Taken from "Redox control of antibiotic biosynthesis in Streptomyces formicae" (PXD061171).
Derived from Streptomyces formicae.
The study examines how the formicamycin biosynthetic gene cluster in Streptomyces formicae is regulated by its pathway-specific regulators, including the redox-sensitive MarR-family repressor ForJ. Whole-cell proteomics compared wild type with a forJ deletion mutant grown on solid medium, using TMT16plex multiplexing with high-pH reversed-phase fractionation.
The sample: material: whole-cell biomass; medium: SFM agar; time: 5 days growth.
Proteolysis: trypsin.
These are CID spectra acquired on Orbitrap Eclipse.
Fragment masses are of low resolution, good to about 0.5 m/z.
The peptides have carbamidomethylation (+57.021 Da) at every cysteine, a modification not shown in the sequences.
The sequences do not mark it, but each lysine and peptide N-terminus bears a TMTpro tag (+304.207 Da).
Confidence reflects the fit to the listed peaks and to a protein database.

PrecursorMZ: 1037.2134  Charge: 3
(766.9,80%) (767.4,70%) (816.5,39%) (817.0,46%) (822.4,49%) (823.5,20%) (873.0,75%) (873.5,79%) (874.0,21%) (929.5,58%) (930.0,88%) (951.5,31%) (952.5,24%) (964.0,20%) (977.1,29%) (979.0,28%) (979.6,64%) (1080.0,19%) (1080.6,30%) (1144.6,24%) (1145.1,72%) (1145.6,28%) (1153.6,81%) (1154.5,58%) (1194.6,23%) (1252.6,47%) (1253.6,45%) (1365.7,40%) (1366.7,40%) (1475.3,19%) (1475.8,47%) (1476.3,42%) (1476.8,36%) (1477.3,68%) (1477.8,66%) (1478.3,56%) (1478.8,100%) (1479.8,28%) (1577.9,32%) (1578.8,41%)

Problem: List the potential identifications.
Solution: EICDKYDVLLVSDEVICAFGR (99%)

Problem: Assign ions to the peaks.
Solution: 766.9 -> b7²⁺, 816.5 -> b8²⁺, 822.4 -> y7 or b4, 873.0 -> b9²⁺, 930.0 -> b10²⁺, 951.5 -> y8, 952.5 -> y8 isotope, 979.6 -> b11²⁺, 1080.6 -> b13²⁺, 1144.6 -> b14²⁺ or y17²⁺, 1153.6 -> y10, 1154.5 -> y10 isotope, 1194.6 -> b15²⁺, 1252.6 -> y11, 1253.6 -> y11 isotope, 1365.7 -> y12, 1366.7 -> b18²⁺, 1478.8 -> y13, 1479.8 -> y13 isotope, 1577.9 -> y14

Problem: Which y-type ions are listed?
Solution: y8, y10, y11, y12, y13 and y14.